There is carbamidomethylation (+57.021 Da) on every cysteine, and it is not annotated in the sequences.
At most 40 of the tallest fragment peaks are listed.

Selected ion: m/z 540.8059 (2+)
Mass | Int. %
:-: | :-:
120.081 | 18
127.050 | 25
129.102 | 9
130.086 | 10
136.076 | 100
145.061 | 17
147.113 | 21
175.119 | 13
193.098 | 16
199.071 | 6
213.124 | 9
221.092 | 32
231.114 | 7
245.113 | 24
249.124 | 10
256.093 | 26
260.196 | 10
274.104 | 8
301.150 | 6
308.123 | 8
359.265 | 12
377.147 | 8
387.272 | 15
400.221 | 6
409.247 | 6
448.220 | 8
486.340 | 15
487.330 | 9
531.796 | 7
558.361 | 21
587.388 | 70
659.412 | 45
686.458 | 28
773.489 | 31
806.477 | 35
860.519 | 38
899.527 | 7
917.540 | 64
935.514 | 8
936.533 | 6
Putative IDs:
- YGSSVTVLVR: firm
Formula: C48H81N13O15
Monoisotopic mass: 1079.5975 Da
Precursor mass error: -0.2 ppm
Matched intensity: 61%
Bond coverage: 8 of 9
Protein: Thioredoxin reductase (AO090009000289, Q2UUJ7)
Position in protein: 179-188
Observed mass: 1079.597 Da
Order not fixed by the main ion series: L8-V9
Peak identities: 175.119 is y1+ +R | 387.272 is y3+ +LV | 486.340 is y4+ +V | 587.388 is y5+ +T | 686.458 is y6+ +V | 773.489 is y7+ +S | 860.519 is y8+ +S | 917.540 is y9+ +G | 221.092 is b2+ +YG | 308.123 is b3+ +S | 899.527 is y9-H2O+ | 377.147 is b4-H2O+ | 193.098 is a2+ | 531.796 is prec-H2O++ | 127.050 is GS-H2O internal | 145.061 is GS internal | 136.076 is immonium Y

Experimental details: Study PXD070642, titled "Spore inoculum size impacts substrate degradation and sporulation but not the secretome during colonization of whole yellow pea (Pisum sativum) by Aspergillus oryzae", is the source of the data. Species in the dataset: Lathyrus oleraceus and Aspergillus oryzae RIB40. The study asks how spore inoculum size affects solid-state fermentation of whole yellow pea by Aspergillus oryzae, grown for 7 days. Aqueous extracts of colonized peas from different inoculum sizes were compared by secretome proteomics, alongside enzyme assays, colonization, biomass loss and sporulation. Digestion of the proteins employed trypsin. Instrument for these spectra: Orbitrap Exploris 480.